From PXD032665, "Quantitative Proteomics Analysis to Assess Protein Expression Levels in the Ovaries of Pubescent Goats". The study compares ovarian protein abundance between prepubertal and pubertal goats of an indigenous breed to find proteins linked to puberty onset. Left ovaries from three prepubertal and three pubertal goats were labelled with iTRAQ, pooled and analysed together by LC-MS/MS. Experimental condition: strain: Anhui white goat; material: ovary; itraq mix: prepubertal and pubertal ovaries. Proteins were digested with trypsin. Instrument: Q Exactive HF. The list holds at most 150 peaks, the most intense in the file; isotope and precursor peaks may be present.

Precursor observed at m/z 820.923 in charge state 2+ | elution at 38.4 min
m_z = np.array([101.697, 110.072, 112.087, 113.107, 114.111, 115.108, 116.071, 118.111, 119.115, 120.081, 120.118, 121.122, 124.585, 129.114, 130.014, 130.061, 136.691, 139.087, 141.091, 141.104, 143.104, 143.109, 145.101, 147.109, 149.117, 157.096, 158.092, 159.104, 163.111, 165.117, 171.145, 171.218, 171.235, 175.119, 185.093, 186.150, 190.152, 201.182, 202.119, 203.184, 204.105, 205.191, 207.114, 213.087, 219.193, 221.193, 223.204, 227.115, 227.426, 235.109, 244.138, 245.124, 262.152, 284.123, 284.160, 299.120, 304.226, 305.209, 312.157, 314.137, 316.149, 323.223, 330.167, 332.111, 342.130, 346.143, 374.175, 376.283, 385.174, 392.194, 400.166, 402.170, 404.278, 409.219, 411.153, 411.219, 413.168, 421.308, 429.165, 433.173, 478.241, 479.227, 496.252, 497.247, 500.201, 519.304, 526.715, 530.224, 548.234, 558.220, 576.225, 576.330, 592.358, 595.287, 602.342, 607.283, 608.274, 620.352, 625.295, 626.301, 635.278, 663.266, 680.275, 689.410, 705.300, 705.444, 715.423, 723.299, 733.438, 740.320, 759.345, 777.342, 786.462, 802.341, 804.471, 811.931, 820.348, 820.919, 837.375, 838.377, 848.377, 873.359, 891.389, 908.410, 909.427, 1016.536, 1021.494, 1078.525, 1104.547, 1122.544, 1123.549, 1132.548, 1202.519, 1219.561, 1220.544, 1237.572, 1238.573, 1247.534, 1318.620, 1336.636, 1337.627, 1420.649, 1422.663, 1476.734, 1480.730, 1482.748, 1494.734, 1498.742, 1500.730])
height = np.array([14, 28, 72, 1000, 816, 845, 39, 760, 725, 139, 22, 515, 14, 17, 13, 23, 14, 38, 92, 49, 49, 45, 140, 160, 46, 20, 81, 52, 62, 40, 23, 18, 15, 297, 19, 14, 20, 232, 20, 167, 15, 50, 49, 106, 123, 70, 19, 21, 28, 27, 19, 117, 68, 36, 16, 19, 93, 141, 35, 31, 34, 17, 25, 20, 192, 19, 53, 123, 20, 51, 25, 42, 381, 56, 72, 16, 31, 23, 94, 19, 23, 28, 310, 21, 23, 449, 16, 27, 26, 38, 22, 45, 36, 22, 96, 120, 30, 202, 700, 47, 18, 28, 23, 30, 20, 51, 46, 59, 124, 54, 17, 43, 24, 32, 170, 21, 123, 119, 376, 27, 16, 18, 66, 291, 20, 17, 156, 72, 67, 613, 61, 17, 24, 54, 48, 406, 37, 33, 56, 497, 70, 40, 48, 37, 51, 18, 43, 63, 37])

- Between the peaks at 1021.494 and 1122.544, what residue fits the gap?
  Here the gap is 101.050, a match for threonine (T) with its residue mass of 101.048.

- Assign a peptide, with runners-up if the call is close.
  [iTRAQ8plex]-VDTIAPDESFSR (prob. 99%)

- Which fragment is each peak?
  R-NH3 immonium (112.087); reporter ion (113.107); reporter ion (114.111); reporter ion (115.108); reporter ion (118.111); reporter ion (119.115); reporter ion (120.118); reporter ion (121.122); R immonium (129.114); y1-NH3 (158.092); y1 (175.119); int PD-CO (185.093); int SF-CO (207.114); int PD (213.087); int SF (235.109); y2-H2O (244.138); y2-NH3 (245.124); y2 (262.152); int APD (284.123); int DTI-H2O (312.157); int DTI (330.167); int DES (332.111); int PDE (342.130); a1 (376.283); y3-NH3 (392.194); b1 (404.278); y3 (409.219); int APDE (413.168); y4-H2O (478.241); y4-NH3 (479.227); y4 (496.252); b2 (519.304); a3 (592.358); b3-H2O (602.342); y5-H2O (607.283); y5-NH3 (608.274); b3 (620.352); y5 (625.295); y5 M+1 (626.301); int PDESFS (663.266); a4 (705.444); b4-H2O (715.423); y6-NH3 (723.299); b4 (733.438); y6 (740.320); b5-H2O (786.462); b5 (804.471); precursor++ (820.919); y7 (837.375); y7 M+1 (838.377); y8-NH3 (891.389); y8 (908.410); y9 (1021.494); y10 (1122.544); y10 M+1 (1123.549); y11-H2O (1219.561); y11-NH3 (1220.544); y11 (1237.572); y11 M+1 (1238.573)

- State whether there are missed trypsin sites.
  The peptide contains none.

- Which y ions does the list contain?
  y1, y2, y3, y4, y5, y6, y7, y8, y9, y10 and y11.

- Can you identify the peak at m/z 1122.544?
  The peak at m/z 1122.544 is the ion y10, which here means the last 10 residues (TIAPDESFSR), charge 1+.

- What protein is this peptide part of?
  Ephrin type-B receptor 3 (EPHB3, A0A452DRK7), residues 158 to 169.